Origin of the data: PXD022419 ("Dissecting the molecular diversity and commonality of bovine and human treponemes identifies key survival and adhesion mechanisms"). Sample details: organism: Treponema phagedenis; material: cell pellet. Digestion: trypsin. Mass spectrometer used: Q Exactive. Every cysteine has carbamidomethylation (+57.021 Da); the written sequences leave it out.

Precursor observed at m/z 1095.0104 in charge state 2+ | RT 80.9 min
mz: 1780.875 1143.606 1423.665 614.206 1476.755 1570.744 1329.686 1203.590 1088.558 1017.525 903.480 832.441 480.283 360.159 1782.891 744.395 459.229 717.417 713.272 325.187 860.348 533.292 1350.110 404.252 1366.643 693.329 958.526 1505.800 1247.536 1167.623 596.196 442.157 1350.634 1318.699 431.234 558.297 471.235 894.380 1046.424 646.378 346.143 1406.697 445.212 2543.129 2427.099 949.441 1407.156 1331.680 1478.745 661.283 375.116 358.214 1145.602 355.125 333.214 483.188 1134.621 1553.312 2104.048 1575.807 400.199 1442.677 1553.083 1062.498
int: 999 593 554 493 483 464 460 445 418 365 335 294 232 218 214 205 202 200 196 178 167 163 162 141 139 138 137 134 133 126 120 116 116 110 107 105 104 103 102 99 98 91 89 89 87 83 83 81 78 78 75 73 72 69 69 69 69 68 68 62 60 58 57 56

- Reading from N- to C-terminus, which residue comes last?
  Residue: lysine (K).

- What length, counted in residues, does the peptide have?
  Residue count: 19.

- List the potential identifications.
  (-17.03)-QQDSGDVFWGQTITYGYLK
How sure: 99%

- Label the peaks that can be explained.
  355.125 [b3+]; 375.116 [int DSGD]; 442.157 [b4+]; 480.283 [y4+]; 596.196 [b6-H2O+]; 614.206 [b6+]; 713.272 [b7+]; 744.395 [y6+]; 860.348 [b8+]; 958.526 [y8+]; 1046.424 [b9+]; 1143.606 [y10+]; 1329.686 [y11+]; 1476.755 [y12+]

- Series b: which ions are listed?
  b3, b4, b6, b7, b8 and b9.

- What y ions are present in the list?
  y4, y6, y8, y10, y11 and y12.